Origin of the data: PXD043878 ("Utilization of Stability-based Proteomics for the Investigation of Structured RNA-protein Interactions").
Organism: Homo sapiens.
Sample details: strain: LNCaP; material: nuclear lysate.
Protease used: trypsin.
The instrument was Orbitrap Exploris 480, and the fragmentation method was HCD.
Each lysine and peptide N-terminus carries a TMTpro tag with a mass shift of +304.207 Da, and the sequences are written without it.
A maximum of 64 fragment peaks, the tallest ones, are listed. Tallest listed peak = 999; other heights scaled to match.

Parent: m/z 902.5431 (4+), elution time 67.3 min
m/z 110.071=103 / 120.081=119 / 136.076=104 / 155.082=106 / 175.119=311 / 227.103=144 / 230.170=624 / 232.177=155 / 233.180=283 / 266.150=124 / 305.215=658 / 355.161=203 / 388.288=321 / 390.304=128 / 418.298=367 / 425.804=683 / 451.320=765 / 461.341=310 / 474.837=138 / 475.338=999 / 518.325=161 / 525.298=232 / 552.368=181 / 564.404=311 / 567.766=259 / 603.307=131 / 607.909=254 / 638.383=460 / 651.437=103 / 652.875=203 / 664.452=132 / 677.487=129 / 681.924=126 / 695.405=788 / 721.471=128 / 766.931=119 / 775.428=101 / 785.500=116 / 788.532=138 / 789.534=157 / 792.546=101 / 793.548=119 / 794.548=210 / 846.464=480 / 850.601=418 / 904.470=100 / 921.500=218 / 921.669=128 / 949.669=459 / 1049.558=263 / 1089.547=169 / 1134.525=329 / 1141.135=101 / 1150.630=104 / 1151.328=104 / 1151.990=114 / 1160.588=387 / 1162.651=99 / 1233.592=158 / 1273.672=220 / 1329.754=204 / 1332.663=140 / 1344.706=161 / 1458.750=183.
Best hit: LKVPPAINQFTQALDRQTATQLLK (0.90)
PTMs: only the fixed ones; Cleavages seen: 11 of 23; Protein match: Large ribosomal subunit protein eL8 (RPL7A, P62424); Protein positions: 74-97
Labelled peaks: 120.081 is imm(F) | 266.150 is int(PPA) | 305.215 is intact tag | 390.304 is a1 | 418.298 is b1 | 425.804 is b2²⁺ | 451.320 is y1 | 475.338 is b3²⁺ | 564.404 is y2 | 607.909 is b6²⁺ | 664.452 is b7²⁺ | 677.487 is y3 | 681.924 is y9²⁺ | 721.471 is b8²⁺ | 785.500 is b9²⁺ | 850.601 is b2 | 921.669 is a3 | 949.669 is b3 | 1329.754 is y21²⁺